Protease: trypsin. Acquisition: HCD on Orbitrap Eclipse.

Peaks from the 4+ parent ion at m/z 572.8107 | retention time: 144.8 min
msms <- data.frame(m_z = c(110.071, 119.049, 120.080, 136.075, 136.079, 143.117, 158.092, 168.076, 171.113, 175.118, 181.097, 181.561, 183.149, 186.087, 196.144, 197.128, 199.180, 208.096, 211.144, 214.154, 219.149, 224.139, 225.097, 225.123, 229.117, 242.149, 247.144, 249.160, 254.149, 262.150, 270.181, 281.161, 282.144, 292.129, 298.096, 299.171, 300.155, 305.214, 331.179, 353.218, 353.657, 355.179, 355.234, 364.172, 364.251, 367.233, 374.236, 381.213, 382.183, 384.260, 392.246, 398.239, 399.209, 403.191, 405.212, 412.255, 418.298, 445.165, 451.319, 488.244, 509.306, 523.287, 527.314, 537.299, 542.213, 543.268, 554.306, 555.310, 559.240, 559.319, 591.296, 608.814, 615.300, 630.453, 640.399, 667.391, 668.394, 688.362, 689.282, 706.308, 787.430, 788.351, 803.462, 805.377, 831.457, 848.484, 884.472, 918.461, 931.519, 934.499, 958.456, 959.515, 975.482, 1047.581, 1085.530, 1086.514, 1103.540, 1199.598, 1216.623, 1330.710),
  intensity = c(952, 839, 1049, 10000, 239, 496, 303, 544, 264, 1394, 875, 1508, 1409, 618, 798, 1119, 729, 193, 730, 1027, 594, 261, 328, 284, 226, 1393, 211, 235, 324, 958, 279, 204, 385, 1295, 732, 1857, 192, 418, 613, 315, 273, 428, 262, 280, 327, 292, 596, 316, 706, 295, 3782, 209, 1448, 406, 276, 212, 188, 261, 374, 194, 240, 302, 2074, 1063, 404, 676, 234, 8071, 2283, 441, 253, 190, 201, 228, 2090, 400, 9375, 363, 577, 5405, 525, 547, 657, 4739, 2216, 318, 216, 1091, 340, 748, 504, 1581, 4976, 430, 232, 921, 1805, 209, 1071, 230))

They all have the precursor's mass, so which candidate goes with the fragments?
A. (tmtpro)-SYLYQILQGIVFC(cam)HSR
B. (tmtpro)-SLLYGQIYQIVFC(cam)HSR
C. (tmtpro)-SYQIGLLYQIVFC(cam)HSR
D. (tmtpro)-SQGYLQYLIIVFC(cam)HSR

A fits best. The b and y ions that match come to 19 for A, 10 for B, 11 for C and 10 for D.

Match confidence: almost certain, 99%
What each peak is: 175.118: y1 | 262.150: y2 | 399.209: y3 | 559.240: y4 | 706.308: y5 | 353.657: y5^2+ | 805.377: y6 | 403.191: y6^2+ | 918.461: y7 | 975.482: y8 | 488.244: y8^2+ | 1103.540: y9 | 1216.623: y10 | 608.814: y10^2+ | 392.246: b1 | 555.310: b2 | 668.394: b3 | 831.457: b4 | 959.515: b5 | 158.092: y1-NH3 | 382.183: y3-NH3 | 542.213: y4-NH3 | 689.282: y5-NH3 | 788.351: y6-NH3 | 958.456: y8-NH3 | 1085.530: y9-H2O | 1086.514: y9-NH3 | 543.268: y9-H2O^2+ | 1199.598: y10-NH3 | 537.299: b2-H2O | 364.251: a1 | 527.314: a2 | 640.399: a3 | 803.462: a4 | 931.519: a5 | 143.117: internal GI-CO | 171.113: internal GI | 186.087: internal QG | 214.154: internal QI-CO | 219.149: internal VF-CO | 225.097: internal HS | 242.149: internal QI | 247.144: internal VF | 270.181: internal GIV | 292.129: internal YQ | 298.096: internal C(cam)H | 299.171: internal LQG | 355.234: internal QIL | 398.239: internal QGIV | 405.212: internal LYQ | 412.255: internal ILQG | 445.165: internal FC(cam)H | 110.071: imm H | 120.080: imm F | 136.075: imm Y | 305.214: tag ion